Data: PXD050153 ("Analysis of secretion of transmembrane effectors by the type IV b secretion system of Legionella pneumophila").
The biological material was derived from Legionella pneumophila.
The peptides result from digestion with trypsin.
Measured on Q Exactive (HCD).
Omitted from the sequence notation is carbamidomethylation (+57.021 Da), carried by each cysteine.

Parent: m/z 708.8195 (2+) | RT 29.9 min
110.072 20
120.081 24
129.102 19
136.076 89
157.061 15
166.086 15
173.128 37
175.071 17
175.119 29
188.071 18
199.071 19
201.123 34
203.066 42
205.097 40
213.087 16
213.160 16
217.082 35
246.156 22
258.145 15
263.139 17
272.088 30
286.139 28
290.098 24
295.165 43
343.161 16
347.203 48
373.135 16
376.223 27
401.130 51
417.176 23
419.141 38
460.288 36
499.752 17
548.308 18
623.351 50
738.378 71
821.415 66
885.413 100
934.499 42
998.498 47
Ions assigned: 175.119 (y1+ +R) | 246.156 (y2+ +A) | 347.203 (y3+ +T) | 460.288 (y4+ +L) | 623.351 (y5+ +Y) | 738.378 (y6+ +D) | 885.413 (y7+ +M(+15.99)) | 998.498 (y8+ +I) | 499.752 (y8++) | 203.066 (b2+ +SD) | 290.098 (b3+ +S) | 419.141 (b4+ +E) | 821.415 (y7-CH4SO+) | 934.499 (y8-CH4SO+) | 272.088 (b3-H2O+) | 401.130 (b4-H2O+) | 175.071 (a2+) | 199.071 (int(SE-H2O)) | 217.082 (int(SE)) | 136.076 (immonium Y)
Likeliest peptide: SDSEIM(+15.99)DYLTAR 99%
Modified residues: oxidation on M6 | Formula: C58H93N15O24S | Matched intensity: 66% | Bonds covered: 10 of 11 | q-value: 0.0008 | Neutral mass: 1415.624 Da | Order not shown by the fragments: S1-D2